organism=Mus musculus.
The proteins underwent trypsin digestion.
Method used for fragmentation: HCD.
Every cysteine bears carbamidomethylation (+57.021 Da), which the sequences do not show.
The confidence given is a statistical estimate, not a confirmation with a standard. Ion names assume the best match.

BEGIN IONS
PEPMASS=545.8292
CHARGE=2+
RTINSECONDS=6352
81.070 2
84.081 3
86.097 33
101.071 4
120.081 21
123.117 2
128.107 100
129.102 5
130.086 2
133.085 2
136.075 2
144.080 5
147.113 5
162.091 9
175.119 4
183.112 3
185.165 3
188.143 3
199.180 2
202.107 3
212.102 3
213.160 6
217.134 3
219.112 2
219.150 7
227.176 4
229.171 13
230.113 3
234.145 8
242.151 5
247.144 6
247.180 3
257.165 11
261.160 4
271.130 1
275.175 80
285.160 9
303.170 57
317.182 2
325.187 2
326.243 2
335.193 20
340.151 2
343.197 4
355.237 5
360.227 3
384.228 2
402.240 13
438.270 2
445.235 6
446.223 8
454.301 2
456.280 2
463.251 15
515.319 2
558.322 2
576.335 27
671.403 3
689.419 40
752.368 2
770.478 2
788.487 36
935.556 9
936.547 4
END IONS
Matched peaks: 147.11 y1 +K, 234.15 y2 +S, 335.19 y3 +T, 463.25 y4 +Q, 576.34 y5 +L, 689.42 y6 +L, 788.49 y7 +V, 935.56 y8 +F, 303.17 b2 +[+42.0106]-LF, 402.24 b3 +V, 515.32 b4 +L, 129.10 y1-H2O, 130.09 y1-NH3, 317.18 y3-H2O, 445.24 y4-H2O, 446.22 y4-NH3, 558.32 y5-H2O, 671.40 y6-H2O, 770.48 y7-H2O, 285.16 b2-H2O, 384.23 b3-H2O, 128.11 a1, 275.18 a2, 185.17 int. VL-CO, 199.18 int. LL-CO, 212.10 int. QT-H2O, 213.16 int. VL, 219.15 int. FV-CO, 227.18 int. LL, 230.11 int. QT, 242.15 int. LQ, 247.14 int. FV, 325.19 int. LQT-H2O, 326.24 int. VLL, 343.20 int. LQT, 360.23 int. FVL, 454.30 int. VLLQ, 456.28 int. LLQT, 84.08 K-NH3 immonium, 86.10 L/I immonium, 101.07 Q immonium, 120.08 F immonium
Proposed sequence: [+42.0106]-LFVLLQTSK [0.80]
Observed mass: 1089.644 Da